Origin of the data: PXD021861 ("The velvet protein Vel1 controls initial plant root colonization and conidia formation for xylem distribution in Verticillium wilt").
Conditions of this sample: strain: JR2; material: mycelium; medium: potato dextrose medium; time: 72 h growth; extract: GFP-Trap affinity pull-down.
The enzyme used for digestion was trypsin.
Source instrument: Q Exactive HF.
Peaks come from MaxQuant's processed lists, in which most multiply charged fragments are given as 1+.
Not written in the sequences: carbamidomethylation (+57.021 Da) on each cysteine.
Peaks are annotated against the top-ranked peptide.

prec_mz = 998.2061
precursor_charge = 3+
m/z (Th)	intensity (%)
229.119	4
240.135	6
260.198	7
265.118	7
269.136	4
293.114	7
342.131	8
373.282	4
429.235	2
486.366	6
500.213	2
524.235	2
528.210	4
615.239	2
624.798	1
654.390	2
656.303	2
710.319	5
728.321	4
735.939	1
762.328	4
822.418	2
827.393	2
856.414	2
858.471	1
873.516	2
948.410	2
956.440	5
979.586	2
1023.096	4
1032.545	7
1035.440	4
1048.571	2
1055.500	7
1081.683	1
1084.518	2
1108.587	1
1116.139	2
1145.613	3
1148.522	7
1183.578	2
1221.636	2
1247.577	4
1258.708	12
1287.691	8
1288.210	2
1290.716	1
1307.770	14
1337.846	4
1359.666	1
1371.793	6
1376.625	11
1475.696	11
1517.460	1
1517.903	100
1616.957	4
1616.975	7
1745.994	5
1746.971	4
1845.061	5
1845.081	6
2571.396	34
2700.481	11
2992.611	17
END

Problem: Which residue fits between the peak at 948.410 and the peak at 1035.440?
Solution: Between the peaks lies a gap of 87.030, matching serine (S), for which the residue mass is 87.032.

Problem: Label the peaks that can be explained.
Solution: VE internal = 229.119; y(2) = 260.198; a(2) = 265.118; b(2) = 293.114; PED internal = 342.131; y(3) = 373.282; SIVE internal = 429.235; y(4) = 486.366; PEDW internal = 528.210; PEDWS internal = 615.239; y(11)++ = 654.390; PEDWSI internal = 728.321; b(6) = 762.328; y(15)++ = 873.516; b(7) = 948.410; y(17)++ = 979.586; y(18)++ = 1023.096; b(8) = 1035.440; y(9) = 1081.683; y(19)++ = 1116.139; b(9) = 1148.522; b(10) = 1247.577; y(11)-NH3 = 1290.716; y(11) = 1307.770; b(11) = 1376.625; b(12) = 1475.696; y(13) = 1517.903; y(14) = 1616.975; y(15) = 1745.994; y(16) = 1845.081; y(23) = 2700.481; parent = 2992.611

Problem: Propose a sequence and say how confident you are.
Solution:
1. YEKPEDWSIVEVPLPELRPNDILIK (99%)